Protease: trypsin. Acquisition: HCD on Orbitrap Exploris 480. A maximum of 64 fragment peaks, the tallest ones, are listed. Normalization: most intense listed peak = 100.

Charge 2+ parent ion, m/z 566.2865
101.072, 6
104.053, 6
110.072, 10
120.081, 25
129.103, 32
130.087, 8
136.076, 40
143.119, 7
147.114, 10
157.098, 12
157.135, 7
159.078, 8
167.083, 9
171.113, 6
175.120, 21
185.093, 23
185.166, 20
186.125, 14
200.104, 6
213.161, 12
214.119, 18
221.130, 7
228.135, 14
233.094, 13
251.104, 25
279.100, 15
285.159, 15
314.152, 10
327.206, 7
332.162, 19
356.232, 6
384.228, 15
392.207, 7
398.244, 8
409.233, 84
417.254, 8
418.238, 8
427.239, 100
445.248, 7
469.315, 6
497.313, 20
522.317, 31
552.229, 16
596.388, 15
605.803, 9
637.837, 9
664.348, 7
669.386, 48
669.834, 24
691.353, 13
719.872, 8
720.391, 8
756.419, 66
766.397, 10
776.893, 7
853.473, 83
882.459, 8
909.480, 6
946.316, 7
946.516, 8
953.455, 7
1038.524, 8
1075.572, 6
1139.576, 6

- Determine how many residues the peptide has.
  Peptide length = 9 residues.

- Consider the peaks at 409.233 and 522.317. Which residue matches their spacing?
  Between the peaks lies a gap of 113.084, matching leucine or isoleucine (L/I), for which the residue mass is 113.084.

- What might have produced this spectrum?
    YDPSFLPHR [0.99]

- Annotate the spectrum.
  y1 175.12, y3 409.23, y4 522.32, y5 669.39, y6 756.42, y7 853.47, y7 2+ 427.24, b2 279.10, y3-NH3 392.21, y7-H2O 2+ 418.24, a2 251.10, internal-PS-CO 157.10, internal-PS-H2O 167.08, internal-PS 185.09, internal-PSF-H2O 314.15, internal-PSF 332.16, internal-PSFL 445.25, Imm-H 110.07, Imm-F 120.08, Imm-Y 136.08
Further peaks fit a co-eluting peptide: IVGGVAVINVGAATETEM[Oxidation]KEKK/4 at m/z 565.82, with y1 147.11, b2 213.16, b4 327.21, b6 497.31, y7 909.48, y8 1038.52